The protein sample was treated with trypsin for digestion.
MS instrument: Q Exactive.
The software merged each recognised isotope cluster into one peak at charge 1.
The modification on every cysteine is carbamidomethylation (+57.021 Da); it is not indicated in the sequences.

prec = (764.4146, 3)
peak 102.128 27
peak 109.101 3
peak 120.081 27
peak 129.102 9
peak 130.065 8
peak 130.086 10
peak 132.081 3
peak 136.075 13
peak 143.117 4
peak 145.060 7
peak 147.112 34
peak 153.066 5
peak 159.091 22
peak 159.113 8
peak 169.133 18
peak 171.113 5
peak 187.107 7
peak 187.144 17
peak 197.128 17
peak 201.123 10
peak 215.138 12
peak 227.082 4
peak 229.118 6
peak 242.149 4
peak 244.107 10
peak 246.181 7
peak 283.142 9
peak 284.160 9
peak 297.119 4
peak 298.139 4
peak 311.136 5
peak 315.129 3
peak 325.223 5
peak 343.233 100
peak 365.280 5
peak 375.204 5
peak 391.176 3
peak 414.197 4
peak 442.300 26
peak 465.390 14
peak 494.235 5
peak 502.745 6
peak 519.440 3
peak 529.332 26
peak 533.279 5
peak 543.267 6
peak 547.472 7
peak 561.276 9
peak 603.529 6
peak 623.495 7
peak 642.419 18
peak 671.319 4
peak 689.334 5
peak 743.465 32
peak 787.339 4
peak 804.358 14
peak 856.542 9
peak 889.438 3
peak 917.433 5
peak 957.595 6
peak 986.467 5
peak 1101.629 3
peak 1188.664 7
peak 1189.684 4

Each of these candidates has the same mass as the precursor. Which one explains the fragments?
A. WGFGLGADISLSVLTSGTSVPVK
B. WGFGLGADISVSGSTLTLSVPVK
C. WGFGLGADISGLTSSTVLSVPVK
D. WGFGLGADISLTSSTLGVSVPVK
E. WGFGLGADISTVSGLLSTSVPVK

Answer: B

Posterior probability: 99%
Peak annotations: imm(F) 120.081 | y1-H2O 129.102 | y1-NH3 130.086 | int. GL-CO 143.117 | int. SG 145.060 | y1 147.112 | imm(W) 159.091 | int. SV-CO 159.113 | int. VP-CO 169.133 | int. GL 171.113 | int. SV 187.107 | int. TL-CO 187.144 | int. VP 197.128 | int. IS 201.123 | int. TL 215.138 | int. DI 229.118 | int. LGA 242.149 | b2 244.107 | y2 246.181 | int. SVP 284.160 | y3-H2O 325.223 | y3 343.233 | b3 391.176 | y4 442.300 | y5 529.332 | b5-H2O 543.267 | b5 561.276 | y6 642.419 | b7-H2O 671.319 | b7 689.334 | y7 743.465 | b8 804.358 | y8 856.542 | y9 957.595 | b10-H2O 986.467 | y11 1101.629 | y12 1188.664